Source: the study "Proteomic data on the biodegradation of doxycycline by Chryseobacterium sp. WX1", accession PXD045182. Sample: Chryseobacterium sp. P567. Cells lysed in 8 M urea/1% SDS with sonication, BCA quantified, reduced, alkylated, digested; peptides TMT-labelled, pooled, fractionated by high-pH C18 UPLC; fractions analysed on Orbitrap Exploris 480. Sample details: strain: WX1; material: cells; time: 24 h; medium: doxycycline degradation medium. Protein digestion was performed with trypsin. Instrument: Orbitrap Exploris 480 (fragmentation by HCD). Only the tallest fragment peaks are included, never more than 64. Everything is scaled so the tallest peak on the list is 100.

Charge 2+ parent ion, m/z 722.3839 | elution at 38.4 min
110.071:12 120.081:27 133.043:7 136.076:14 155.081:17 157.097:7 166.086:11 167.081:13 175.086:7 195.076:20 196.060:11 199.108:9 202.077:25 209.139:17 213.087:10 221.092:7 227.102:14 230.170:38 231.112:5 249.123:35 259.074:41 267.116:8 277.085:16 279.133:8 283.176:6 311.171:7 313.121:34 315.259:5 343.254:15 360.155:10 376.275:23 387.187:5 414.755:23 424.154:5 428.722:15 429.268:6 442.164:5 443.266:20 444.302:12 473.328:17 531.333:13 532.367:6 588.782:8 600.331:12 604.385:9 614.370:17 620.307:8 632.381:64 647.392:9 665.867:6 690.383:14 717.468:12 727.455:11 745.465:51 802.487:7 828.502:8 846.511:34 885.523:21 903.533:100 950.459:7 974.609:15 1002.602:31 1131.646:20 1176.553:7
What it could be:
1. (tmt)-LTSTITGVEM(ox)F (very strong)
PTMs: a TMT 6/10/11-plex tag on the N-terminus and oxidation on M10
Calculated monoisotopic mass: 1442.7530 Da
Explained intensity: 63%
Backbone bonds with an ion: 10 of 10
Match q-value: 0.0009
Cleavage: one end was not made by the enzyme
Residues whose order the peaks leave open: none
Peaks accounted for:
- 120.081: F immonium
- 157.097: internal GV
- 166.086: y1
- 230.170: cleaved tag
- 249.123: y2-CH4SO
- 259.074: internal EM(ox)-H2O
- 277.085: internal EM(ox)
- 313.121: y2
- 315.259: a1
- 343.254: b1
- 387.187: internal TGVE
- 424.154: y3-H2O
- 442.164: y3
- 444.302: b2
- 531.333: b3
- 604.385: a4
- 614.370: b4-H2O
- 632.381: b4
- 690.383: precursor-CH4SO++
- 717.468: a5
- 727.455: b5-H2O
- 745.465: b5
- 828.502: b6-H2O
- 846.511: b6
- 885.523: b7-H2O
- 903.533: b7
- 974.609: a8
- 1002.602: b8
- 1131.646: b9